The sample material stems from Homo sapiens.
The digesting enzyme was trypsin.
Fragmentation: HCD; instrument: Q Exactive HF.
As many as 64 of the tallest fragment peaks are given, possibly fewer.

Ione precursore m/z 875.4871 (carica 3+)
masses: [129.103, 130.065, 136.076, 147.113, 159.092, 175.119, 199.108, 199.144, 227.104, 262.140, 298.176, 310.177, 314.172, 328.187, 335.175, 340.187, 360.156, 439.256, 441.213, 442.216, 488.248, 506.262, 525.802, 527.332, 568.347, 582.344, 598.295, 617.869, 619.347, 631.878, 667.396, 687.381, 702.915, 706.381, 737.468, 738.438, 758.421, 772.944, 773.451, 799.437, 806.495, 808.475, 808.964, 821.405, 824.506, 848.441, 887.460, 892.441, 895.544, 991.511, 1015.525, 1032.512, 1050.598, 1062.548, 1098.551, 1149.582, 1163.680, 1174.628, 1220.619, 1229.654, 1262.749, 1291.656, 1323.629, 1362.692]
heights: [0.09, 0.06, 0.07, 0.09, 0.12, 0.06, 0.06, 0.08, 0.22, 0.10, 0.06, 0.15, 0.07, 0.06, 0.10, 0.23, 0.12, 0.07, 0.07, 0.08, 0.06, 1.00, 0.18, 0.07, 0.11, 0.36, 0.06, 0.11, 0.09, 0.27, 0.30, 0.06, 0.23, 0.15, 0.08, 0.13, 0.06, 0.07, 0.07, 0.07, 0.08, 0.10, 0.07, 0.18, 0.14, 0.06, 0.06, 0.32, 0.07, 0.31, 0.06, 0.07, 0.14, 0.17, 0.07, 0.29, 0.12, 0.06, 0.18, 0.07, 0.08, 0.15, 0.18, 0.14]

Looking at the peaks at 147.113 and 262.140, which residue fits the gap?
They sit 115.027 apart, and that matches aspartate (D) (residue mass 115.027).

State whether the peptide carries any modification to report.
No modification to report.

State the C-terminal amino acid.
The residue is lysine (K).

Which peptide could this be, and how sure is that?
#1 KRIEPLSPELVAAASAVADSLPFDK [0.99]

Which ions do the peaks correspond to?
506.262 = y4, 582.344 = b10 2+, 892.441 = y8, 991.511 = y9, 667.396 = b12 2+, 1149.582 = y11, 631.878 = b11 2+, 702.915 = b13 2+, 340.187 = int(IEP), 227.104 = int(EP), 1220.619 = y12, 821.405 = y7, 525.802 = b9 2+, 1062.548 = y10, 1291.656 = y13, 310.177 = y5 2+, 706.381 = y6, 1362.692 = y14, 824.506 = b7, 1050.598 = b9, 738.438 = b14 2+, 360.156 = int(PFD), 1163.680 = b10, 262.140 = y2, 147.113 = y1, 129.103 = y1-H2O, 619.347 = y5, 806.495 = b7-H2O, 737.468 = b6, 1262.749 = b11, 773.451 = b15-H2O 2+ isotope, 439.256 = int(PELV), 772.944 = b15-H2O 2+, 527.332 = b4, 298.176 = int(PLS), 488.248 = y4-H2O, 199.108 = int(EP-CO)

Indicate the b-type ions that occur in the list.
b4, b6, b7, b9, b10, b11, b12, b13 and b14.